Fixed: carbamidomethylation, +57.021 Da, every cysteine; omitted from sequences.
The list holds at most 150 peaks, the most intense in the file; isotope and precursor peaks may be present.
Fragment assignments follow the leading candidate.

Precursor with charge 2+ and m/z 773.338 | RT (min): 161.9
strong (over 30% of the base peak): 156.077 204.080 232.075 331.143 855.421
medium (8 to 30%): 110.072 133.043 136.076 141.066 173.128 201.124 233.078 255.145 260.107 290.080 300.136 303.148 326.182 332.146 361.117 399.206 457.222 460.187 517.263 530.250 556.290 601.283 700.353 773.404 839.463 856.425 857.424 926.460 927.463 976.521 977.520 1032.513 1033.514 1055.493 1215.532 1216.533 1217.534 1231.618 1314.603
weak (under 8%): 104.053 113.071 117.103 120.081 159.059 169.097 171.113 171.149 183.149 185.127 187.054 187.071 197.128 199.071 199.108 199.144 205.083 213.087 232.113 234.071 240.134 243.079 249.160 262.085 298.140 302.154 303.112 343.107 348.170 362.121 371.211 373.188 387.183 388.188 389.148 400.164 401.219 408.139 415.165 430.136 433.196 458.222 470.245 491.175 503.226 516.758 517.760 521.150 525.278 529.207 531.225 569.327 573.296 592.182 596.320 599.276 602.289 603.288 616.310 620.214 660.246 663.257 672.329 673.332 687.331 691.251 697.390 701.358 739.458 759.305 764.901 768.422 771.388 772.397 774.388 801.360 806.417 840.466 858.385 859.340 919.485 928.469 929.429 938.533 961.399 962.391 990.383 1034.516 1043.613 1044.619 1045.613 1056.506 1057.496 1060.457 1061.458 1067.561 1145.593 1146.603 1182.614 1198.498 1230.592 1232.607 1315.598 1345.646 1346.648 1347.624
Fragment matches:
* 156.077 = y1 +H
* 255.145 = y2 +V
* 326.182 = y3 +A
* 457.222 = y4 +M
* 556.290 = y5 +V
* 687.331 = y6 +M
* 855.421 = y8 +PA
* 926.460 = y9 +A
* 1055.493 = y10 +E
* 1215.532 = y11 +C
* 1314.603 = y12 +V
* 232.075 = b2 +CA
* 331.143 = b3 +V
* 491.175 = b4 +C
* 620.214 = b5 +E
* 691.251 = b6 +A
* 859.340 = b8 +PA
* 990.383 = b9 +M
* 133.043 = a1
* 204.080 = a2
* 303.148 = a3
* 663.257 = a6
* 962.391 = a9
* 169.097 = AP internal
* 171.113 = AV internal
* 232.113 = VC-28 internal
* 240.134 = APA internal
* 260.107 = VC internal
* 262.085 = CE-28 internal
* 290.080 = CE internal
* 298.140 = EAP internal
* 300.136 = PAM internal
* 302.154 = AMV internal
* 343.107 = CEA-18 internal
* 361.117 = CEA internal
* 389.148 = VCE internal
* 399.206 = PAMV internal
* 401.219 = VMAV internal
* 433.196 = AMVM internal
* 460.187 = AVCE internal
* 530.250 = PAMVM internal
* 601.283 = PAMVMA internal
* 104.053 = Imm-M
* 110.072 = Imm-H
* 205.083 = a2 13C
* 233.078 = b2 13C
* 332.146 = b3 13C
* 362.121 = CEA internal 13C
* 458.222 = y4 13C
* 602.289 = PAMVMA internal 13C
* 603.288 = PAMVMA internal 13C2
* 856.425 = y8 13C
* 857.424 = y8 13C2
* 927.463 = y9 13C
* 928.469 = y9 13C2
* 1216.533 = y11 13C
* 1217.534 = y11 13C2
* 1315.598 = y12 13C
Ranked matches:
1. CAVCEAPAMVMAVH - 99%
Modified residues: only the fixed ones
Backbone bonds with an ion: 11 of 13
Protein: Collagen alpha-1(IV) chain (COL4A1, P02462)
Observed mass: 1544.661 Da

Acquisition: Sample from Homo sapiens. The sample: material: formalin-fixed paraffin-embedded tumor tissue; clinical group: diffuse large B-cell lymphoma; mixed: patient tumor and super-SILAC cell line standard; extract: tryptic peptides, strong anion exchange fractionation. Peptide fragmentation: HCD.